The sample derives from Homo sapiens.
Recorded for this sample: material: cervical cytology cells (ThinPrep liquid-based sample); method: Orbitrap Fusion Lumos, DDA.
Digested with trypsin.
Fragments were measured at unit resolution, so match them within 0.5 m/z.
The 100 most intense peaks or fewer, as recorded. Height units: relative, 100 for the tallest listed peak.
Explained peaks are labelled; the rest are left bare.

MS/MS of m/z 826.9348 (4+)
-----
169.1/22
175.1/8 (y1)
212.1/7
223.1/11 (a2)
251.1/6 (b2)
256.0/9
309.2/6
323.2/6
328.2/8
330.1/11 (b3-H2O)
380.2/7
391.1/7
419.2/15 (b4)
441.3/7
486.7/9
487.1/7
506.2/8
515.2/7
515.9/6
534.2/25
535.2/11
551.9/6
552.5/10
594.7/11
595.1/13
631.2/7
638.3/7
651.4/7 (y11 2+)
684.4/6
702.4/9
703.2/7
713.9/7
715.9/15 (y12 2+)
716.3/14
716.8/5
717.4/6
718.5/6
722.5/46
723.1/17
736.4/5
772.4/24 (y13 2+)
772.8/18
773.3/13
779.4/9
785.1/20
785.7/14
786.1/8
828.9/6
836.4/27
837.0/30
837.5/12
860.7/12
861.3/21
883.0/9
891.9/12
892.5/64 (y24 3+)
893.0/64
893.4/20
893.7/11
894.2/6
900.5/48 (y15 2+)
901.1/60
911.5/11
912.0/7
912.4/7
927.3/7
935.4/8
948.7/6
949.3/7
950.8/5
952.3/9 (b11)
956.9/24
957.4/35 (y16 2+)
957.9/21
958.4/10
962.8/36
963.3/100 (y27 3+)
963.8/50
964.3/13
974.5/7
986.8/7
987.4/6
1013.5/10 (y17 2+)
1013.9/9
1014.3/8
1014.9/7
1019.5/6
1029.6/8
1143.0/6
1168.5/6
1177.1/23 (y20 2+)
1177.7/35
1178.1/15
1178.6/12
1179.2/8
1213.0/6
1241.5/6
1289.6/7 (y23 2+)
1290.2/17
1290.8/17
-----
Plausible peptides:
  YSPAPGGPPGAPTELLQQLEAEEKRLAVTER | 99%
Theoretical neutral mass: 3303.7099 Da
Precursor mass error: +0.1 ppm
Intensity explained: 26%
Protein: Envoplakin (EVPL, Q92817)
Species: Homo sapiens
Order taken from the database: Y1-S2, P3-A4, P5-G7, P9-A11, P12-E14, A21-E30